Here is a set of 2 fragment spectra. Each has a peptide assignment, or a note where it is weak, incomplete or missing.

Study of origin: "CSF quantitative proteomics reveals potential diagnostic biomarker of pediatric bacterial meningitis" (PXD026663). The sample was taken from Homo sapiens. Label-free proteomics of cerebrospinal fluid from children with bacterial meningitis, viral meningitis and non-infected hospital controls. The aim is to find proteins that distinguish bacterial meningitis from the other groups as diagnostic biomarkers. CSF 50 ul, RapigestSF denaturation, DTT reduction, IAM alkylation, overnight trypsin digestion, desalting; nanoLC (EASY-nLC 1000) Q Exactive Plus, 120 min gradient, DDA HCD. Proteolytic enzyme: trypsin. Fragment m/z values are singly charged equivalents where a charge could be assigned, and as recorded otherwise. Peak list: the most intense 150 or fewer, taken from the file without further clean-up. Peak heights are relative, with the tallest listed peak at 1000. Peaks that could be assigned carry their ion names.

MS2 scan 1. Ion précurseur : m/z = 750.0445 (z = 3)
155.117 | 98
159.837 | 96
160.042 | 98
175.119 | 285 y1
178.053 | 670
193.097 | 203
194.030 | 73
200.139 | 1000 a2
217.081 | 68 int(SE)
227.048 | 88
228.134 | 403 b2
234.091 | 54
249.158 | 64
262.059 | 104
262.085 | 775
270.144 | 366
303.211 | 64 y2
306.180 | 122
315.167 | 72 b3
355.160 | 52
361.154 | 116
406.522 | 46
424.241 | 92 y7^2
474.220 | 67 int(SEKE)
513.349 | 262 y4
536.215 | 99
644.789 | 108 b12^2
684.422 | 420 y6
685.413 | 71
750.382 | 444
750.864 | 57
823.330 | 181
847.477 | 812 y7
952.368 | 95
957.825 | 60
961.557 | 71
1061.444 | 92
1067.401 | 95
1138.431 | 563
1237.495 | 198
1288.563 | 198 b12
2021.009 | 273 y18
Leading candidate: [Carbamidomethyl]-AVSEKEVDSGNDIYGNPIKR (outside chance)

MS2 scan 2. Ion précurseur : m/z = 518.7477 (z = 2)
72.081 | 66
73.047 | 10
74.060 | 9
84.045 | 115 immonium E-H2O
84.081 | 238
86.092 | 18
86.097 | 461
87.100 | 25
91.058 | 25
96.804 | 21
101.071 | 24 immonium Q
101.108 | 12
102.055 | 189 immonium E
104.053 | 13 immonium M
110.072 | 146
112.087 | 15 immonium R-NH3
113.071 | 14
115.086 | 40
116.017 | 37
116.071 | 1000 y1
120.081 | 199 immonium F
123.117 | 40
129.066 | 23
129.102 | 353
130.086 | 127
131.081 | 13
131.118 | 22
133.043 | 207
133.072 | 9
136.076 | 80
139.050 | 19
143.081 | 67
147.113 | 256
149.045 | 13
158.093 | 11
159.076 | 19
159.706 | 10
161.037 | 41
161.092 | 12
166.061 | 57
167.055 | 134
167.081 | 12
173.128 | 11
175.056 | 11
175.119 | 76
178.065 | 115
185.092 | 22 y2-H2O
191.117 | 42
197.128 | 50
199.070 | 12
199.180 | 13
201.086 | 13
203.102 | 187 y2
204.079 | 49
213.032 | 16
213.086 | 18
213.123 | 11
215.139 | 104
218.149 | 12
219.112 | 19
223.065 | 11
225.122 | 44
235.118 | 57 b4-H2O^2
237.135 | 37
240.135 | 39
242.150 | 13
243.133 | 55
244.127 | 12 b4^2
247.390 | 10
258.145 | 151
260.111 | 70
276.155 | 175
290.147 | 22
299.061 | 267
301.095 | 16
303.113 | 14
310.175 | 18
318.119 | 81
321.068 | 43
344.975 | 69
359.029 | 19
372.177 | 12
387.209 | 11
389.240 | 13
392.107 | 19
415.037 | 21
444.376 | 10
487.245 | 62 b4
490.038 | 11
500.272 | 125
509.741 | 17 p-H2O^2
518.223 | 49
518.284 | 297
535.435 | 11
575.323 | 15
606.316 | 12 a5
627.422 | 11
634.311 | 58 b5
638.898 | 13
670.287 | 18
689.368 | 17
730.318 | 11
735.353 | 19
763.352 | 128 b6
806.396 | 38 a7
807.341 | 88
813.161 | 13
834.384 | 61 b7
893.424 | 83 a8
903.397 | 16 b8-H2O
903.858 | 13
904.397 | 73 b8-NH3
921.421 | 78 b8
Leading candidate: RMQAFEASP (probable)